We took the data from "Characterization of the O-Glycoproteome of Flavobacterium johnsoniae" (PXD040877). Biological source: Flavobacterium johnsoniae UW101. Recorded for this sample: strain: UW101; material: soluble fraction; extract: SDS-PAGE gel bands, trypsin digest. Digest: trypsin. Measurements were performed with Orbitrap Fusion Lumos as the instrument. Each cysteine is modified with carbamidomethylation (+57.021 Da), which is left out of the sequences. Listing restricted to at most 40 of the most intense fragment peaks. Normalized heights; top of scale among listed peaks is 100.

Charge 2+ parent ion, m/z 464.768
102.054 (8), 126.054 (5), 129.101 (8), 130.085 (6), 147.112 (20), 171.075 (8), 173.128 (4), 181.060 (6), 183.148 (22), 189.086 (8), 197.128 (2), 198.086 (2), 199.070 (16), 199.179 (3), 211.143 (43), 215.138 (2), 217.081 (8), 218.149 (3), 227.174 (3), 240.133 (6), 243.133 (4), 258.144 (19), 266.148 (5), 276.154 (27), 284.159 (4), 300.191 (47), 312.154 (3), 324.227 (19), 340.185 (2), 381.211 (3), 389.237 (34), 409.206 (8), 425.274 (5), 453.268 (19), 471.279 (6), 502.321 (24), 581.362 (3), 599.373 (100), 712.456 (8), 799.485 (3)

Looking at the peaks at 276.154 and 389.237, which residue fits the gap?
The peaks are 113.083 apart, matching leucine or isoleucine (L/I) with residue mass 113.084.

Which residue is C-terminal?
K, that is, lysine.

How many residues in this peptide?
Residue count: 8.

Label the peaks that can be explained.
- 147.112: y1
- 276.154: y2
- 389.237: y3
- 502.321: y4
- 599.373: y5
- 300.191: y5²⁺
- 712.456: y6
- 799.485: y7
- 217.081: b2
- 129.101: y1-H2O
- 130.085: y1-NH3
- 258.144: y2-H2O
- 581.362: y5-H2O
- 199.070: b2-H2O
- 312.154: b3-H2O
- 409.206: b4-H2O
- 102.054: a1
- 189.086: a2
- 183.148: internal LP-CO
- 199.179: internal LI-CO
- 211.143: internal LP
- 215.138: internal IE-CO
- 227.174: internal LI
- 243.133: internal IE
- 324.227: internal LPL
- 453.268: internal PLIE

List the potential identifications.
#1 ESLPLIEK [almost certain, 99%]

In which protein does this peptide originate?
Alanine--tRNA ligase (alaS, A5FIP9), residues 629 to 636.